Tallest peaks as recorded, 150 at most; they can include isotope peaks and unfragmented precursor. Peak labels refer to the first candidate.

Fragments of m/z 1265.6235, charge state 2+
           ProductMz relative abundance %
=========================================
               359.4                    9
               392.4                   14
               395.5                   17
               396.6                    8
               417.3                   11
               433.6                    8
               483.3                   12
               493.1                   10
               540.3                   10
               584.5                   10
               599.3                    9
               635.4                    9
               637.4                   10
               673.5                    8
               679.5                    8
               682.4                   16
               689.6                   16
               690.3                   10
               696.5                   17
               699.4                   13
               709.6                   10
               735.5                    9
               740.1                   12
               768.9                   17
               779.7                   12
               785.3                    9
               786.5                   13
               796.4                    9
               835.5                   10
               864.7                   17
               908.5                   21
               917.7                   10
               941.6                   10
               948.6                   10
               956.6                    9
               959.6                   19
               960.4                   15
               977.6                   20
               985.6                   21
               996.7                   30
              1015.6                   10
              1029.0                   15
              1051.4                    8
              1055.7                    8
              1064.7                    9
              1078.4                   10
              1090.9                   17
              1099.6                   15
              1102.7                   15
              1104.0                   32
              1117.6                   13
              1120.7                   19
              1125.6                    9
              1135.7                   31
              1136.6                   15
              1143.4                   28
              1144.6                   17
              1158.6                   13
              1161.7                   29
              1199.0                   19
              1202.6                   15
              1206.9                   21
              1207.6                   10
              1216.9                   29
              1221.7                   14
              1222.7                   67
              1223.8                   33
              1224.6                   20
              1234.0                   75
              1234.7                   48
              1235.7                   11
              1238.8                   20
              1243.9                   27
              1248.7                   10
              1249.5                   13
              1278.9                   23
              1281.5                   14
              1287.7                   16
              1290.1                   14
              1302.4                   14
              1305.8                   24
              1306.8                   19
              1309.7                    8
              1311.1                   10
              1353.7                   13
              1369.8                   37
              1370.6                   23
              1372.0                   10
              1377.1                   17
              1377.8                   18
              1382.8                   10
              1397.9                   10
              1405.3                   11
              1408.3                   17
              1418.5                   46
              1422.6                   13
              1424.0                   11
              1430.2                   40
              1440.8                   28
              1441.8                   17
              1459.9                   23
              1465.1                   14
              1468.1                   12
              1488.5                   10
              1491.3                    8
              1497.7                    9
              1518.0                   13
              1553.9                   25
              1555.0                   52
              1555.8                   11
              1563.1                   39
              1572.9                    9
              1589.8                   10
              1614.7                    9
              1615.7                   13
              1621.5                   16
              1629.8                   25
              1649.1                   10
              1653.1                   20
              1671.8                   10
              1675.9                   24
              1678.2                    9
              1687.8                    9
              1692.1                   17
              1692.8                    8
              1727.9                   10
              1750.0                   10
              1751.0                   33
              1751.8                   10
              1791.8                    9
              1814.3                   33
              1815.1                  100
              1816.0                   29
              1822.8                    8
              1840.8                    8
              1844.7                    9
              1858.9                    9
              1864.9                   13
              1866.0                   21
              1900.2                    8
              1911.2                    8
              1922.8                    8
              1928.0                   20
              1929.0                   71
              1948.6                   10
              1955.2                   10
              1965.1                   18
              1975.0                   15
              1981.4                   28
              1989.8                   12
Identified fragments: 673.5 (y7), 917.7 (y9 +LM), 1064.7 (y10 +M[Oxidation]), 1135.7 (y11 +A), 1222.7 (y12 +S), 1369.8 (y13 +F), 1440.8 (y14 +A), 1553.9 (y15 +L), 1928.0 (y18 +NPY), 977.6 (b9), 1161.7 (b11 +LA), 1929.0 (b18), 584.5 (y6-H2O), 1117.6 (y11-H2O), 699.4 (b7-H2O), 796.4 (b8-H2O), 1144.6 (b11-NH3), 1377.8 (b13-H2O), 1840.8 (b17-NH3), 786.5 (a8 or y8-H2O), 1136.6 (y11 13C), 1223.8 (y12 13C), 1370.6 (y13 13C), 1441.8 (y14 13C)
Rank 1: FPDATANPYLAFSAM[Oxidation]LMAGLDGIK [0.90]
Mods: oxidation on M15
Monoisotopic mass: 2529.2284 Da
Explained intensity: 21%
Precursor neutral mass: 2529.232 Da
Stretches of unproven order: F1-A6, N7-Y9, L16-M17, G19-K24

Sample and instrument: Species listed for the study: Bathymodiolus thermophilus and Bathymodiolus azoricus. Sample conditions: material: gill tissue. Digested with trypsin. Expect fragment mass errors of up to 0.5 m/z.